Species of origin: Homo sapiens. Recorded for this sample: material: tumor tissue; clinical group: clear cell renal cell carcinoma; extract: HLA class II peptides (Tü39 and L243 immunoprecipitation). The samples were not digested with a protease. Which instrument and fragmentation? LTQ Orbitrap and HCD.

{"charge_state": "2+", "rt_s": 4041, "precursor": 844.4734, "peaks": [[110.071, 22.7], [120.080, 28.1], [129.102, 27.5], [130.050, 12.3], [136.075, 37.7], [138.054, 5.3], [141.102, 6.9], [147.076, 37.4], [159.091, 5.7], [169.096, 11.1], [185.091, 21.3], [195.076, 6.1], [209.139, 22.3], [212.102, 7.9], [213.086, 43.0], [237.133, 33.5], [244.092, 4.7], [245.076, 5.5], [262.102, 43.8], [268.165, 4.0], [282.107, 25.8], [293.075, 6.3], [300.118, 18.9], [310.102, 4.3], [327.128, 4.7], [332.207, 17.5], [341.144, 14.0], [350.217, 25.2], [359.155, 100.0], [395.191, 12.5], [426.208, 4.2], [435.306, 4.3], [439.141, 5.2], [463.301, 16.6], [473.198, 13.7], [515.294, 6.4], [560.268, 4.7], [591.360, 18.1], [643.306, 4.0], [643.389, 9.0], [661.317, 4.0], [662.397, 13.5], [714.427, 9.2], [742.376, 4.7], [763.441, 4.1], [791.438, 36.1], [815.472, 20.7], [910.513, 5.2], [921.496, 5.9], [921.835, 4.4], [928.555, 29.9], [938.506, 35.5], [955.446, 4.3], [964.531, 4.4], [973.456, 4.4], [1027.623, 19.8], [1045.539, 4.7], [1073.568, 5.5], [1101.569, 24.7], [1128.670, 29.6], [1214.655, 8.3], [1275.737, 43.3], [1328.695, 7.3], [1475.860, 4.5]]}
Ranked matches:
1. DPSIFTVLTAKSVRPG (confident, 99%)
Mods: none | Elemental formula: C76H126N20O23 | Error: +1.1 ppm | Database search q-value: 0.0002 | Source protein: Homogentisate 1,2-dioxygenase (HGD, Q93099) | Precursor neutral mass: 1686.932 Da | Residues the ladder does not order: D1-P2, S12-G16
Interpreted peaks: F immonium (120.08), a2 (185.09), b2-H2O (195.08), b2 (213.09), b3-H2O (282.11), b3 (300.12), b4-H2O (395.19), y5 (515.29), b5 (560.27), b6-H2O (643.31), y6 (643.39), b6 (661.32), y7 (714.43), b7-H2O (742.38), y8 (815.47), y9 (928.56), y10 (1027.62), y11 (1128.67), y12 (1275.74), y14 (1475.86)
Probably mixed in: HVIIQAEFYLNPDQ [z=2] - y1 (147.08), b2 (237.13), y2 (262.10), b3 (350.22), y3 (359.16), b4 (463.30), y4 (473.20), b5 (591.36), b6 (662.40), b7 (791.44), b8 (938.51), b9 (1101.57), b10 (1214.66), b11 (1328.70)